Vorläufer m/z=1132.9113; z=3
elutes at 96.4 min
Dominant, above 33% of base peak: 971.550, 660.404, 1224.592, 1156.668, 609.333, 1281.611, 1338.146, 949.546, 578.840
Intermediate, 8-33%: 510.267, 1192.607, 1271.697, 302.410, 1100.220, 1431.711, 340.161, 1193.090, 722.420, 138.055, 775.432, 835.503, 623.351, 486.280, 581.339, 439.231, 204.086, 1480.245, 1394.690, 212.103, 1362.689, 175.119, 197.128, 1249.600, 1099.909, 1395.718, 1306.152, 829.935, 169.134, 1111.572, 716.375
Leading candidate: VPNQGIIINPM(ox)LSDETNIC(cam)N(deam)GKPVDGLTTLR (85%) or VPNQGIIINP(ox)MLSDETNIC(cam)N(deam)GKPVDGLTTLR (5%)
Precursor error: +1.6 ppm
Matched intensity: 80%
Bond coverage: 14 of 30
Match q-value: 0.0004
Species: Homo sapiens
Neutral mass: 3395.712 Da
Interpreted peaks (first sequence): 169.134 -> a2, 175.119 -> y1, 197.128 -> b2, 212.103 -> int PN, 340.161 -> int PNQ, 439.231 -> b4, 486.280 -> y9(2+), 510.267 -> int PNQGI, 578.840 -> y11(2+), 581.339 -> a6, 609.333 -> b6, 623.351 -> int PNQGII, 660.404 -> y6, 716.375 -> y13(2+), 722.420 -> b7, 775.432 -> y7, 829.935 -> y15(2+), 835.503 -> b8, 949.546 -> b9, 971.550 -> y9, 1111.572 -> p-CH4SO(3+), 1156.668 -> y11, 1224.592 -> y22(2+), 1271.697 -> y12, 1281.611 -> y23(2+), 1306.152 -> y24-CH4SO(2+), 1338.146 -> y24(2+), 1362.689 -> y25-CH4SO(2+), 1394.690 -> y25(2+), 1431.711 -> y13

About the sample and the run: Species: Homo sapiens. The sample: material: synovial fluid; clinical group: knee osteoarthritis. Digest: trypsin. The measurements used Q Exactive HF-X as the mass spectrometer and HCD for fragmentation.